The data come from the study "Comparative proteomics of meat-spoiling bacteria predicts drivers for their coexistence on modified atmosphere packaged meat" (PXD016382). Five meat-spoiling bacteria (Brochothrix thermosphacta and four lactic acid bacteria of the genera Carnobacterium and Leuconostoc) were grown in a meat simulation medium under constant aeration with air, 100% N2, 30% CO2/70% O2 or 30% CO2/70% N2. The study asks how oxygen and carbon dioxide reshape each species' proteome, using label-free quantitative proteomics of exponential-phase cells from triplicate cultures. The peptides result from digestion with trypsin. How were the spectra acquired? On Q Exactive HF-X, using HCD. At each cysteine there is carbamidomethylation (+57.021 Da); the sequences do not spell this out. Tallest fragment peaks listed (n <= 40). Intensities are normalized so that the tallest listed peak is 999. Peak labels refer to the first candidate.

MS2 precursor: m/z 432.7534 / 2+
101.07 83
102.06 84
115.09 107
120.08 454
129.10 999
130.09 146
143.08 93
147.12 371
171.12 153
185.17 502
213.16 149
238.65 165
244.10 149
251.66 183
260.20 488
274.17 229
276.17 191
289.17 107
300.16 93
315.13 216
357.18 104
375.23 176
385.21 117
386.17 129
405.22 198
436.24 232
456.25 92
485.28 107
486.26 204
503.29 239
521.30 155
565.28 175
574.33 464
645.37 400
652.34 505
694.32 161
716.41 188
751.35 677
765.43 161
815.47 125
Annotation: 129.10 (y1-H2O); 130.09 (y1-NH3); 147.12 (y1); 185.17 (a2); 213.16 (b2); 503.29 (y5-H2O); 521.30 (y5); 652.34 (y6); 765.43 (y7)
Possible peptides: {"VLMTSSVK": "high"}
Formula: C37H69N9O12S
Theoretical neutral mass: 863.4786 Da
Intensity explained: 34%
Bonds covered: 4 of 7
Stretches of unproven order: T4-V7